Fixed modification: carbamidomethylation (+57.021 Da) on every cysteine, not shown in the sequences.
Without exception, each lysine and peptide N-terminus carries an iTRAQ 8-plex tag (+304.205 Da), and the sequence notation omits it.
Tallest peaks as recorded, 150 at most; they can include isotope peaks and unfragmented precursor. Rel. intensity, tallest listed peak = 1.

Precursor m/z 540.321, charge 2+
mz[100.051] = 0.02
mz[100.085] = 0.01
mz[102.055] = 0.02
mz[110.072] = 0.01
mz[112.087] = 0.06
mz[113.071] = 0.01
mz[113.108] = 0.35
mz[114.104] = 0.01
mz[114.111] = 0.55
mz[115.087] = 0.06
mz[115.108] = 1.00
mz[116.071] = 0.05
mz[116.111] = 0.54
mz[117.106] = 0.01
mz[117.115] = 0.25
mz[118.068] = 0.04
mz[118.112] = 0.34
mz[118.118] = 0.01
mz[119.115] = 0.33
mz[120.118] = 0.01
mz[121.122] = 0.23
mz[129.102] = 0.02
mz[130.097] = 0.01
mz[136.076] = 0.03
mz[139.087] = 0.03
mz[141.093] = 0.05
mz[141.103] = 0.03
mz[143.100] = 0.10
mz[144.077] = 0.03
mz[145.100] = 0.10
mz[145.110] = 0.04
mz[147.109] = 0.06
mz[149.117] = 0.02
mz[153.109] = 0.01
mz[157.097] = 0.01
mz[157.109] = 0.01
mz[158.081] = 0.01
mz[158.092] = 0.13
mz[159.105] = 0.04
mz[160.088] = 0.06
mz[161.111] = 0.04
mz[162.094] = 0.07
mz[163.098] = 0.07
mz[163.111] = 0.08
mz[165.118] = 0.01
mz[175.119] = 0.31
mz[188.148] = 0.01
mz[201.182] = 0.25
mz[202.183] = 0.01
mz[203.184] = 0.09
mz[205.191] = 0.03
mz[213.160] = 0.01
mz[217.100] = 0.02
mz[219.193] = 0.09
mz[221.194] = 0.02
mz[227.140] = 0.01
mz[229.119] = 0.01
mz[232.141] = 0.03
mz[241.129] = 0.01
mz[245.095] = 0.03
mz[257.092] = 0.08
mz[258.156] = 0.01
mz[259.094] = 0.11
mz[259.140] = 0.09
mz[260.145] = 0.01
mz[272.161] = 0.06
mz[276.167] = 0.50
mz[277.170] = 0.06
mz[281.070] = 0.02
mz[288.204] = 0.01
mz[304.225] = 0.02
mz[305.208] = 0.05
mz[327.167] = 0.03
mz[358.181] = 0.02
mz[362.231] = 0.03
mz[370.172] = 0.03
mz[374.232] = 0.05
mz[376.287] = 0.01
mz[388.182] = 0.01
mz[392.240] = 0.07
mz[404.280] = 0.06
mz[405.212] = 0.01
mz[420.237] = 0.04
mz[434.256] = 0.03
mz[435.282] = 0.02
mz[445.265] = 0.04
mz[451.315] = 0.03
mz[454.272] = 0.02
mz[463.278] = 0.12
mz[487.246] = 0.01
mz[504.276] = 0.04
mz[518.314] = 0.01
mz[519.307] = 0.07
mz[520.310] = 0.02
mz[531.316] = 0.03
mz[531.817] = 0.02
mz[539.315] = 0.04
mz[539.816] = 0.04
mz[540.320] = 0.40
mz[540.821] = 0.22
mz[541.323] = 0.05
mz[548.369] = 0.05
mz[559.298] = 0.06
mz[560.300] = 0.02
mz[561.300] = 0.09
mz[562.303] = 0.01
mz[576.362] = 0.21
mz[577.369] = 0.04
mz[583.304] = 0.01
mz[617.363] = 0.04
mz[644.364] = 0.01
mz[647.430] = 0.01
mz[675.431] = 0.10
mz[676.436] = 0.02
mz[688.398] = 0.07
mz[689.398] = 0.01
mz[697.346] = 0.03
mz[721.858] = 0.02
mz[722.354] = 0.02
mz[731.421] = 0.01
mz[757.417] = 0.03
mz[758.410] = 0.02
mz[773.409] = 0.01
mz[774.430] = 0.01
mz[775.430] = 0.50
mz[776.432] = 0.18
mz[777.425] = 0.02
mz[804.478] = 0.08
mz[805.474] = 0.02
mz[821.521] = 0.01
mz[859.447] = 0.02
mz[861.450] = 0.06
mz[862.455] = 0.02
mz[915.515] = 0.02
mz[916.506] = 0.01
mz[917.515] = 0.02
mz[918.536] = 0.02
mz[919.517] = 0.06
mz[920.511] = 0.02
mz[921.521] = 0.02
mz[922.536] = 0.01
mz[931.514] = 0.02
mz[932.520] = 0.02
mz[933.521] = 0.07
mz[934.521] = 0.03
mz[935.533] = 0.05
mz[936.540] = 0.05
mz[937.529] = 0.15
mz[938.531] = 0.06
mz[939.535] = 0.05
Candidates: {"SALVETR": "secure, 99%"}
PTMs: only the fixed ones | Chemical formula: C39[13C]7H82N13[15N]O15 | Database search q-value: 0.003 | From protein: Alpha-1-antichymotrypsin (SERPINA3, P01011) | Organism: Homo sapiens | Measured neutral mass: 1078.627 Da
Matched peaks: 102.055: imm. E | 112.087: imm. R-NH3 | 113.108: reporter | 114.104: reporter | 114.111: reporter | 115.108: reporter | 116.111: reporter | 117.106: reporter | 117.115: reporter | 118.112: reporter | 118.118: reporter | 119.115: reporter | 120.118: reporter | 121.122: reporter | 157.109: y1-H2O | 158.092: y1-NH3 | 175.119: y1 | 258.156: y2-H2O | 259.140: y2-NH3 | 260.145: y2-NH3 13C | 276.167: y2 | 277.170: y2 13C | 388.182: y3-NH3 | 392.240: b1 | 405.212: y3 | 435.282: a2 | 445.265: b2-H2O | 463.278: b2 | 487.246: y4-NH3 | 504.276: y4 | 531.316: precursor-H2O²⁺ | 531.817: precursor-H2O²⁺ 13C | 540.320: precursor²⁺ | 540.821: precursor²⁺ 13C | 541.323: precursor²⁺ 13C2 | 548.369: a3 | 576.362: b3 | 577.369: b3 13C | 617.363: y5 | 675.431: b4 | 676.436: b4 13C | 688.398: y6 | 689.398: y6 13C | 804.478: b5 | 805.474: b5 13C

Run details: Biological source: Homo sapiens. Digest: trypsin. What were the spectra measured on? Q Exactive.